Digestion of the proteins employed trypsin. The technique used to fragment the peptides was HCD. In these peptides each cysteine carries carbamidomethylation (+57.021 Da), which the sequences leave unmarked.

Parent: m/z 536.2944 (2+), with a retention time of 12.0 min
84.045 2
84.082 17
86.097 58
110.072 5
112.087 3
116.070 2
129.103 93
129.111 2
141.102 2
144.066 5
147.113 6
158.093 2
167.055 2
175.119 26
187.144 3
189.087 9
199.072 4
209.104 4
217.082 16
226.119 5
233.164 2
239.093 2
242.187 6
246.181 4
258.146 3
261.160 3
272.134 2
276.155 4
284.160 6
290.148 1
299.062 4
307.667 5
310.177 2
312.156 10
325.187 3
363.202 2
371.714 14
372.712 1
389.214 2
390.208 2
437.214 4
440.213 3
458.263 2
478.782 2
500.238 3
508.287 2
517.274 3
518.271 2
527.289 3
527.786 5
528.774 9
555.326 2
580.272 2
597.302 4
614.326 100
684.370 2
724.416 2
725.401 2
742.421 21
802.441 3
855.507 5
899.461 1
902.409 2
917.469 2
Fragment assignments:
175.12 → y1 +R
290.15 → y2 +D
389.21 → y3 +V
517.27 → y4 +Q
614.33 → y5 +P
307.67 → y5^2
742.42 → y6 +K
371.71 → y6^2
855.51 → y7 +I
478.78 → y8^2 +T
217.08 → b2 +DT
458.26 → b4 +IK
158.09 → y1-NH3
272.13 → y2-H2O
597.30 → y5-NH3
724.42 → y6-H2O
725.40 → y6-NH3
363.20 → y6-NH3^2
199.07 → b2-H2O
312.16 → b3-H2O
189.09 → a2
527.29 → prec-H2O^2
527.79 → prec-NH3^2
226.12 → int. PQ
242.19 → int. IK
325.19 → int. PQV
440.21 → int. PQVD
84.05 → immonium Q-NH3
84.08 → immonium K-NH3
86.10 → immonium L/I
112.09 → immonium R-NH3
Candidates, best first:
1. DTIKPQVDR (near certain)
Formula: C45H78N14O16
Precursor mass error: +2.1 ppm
Bond coverage: 8 of 8
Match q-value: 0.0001
Neutral mass: 1070.574 Da
Likely also present: RDGLIEQSR (2+), giving y3 390.21, b5 555.33, b6 684.37, y7 802.44, b8 899.46, y8 917.47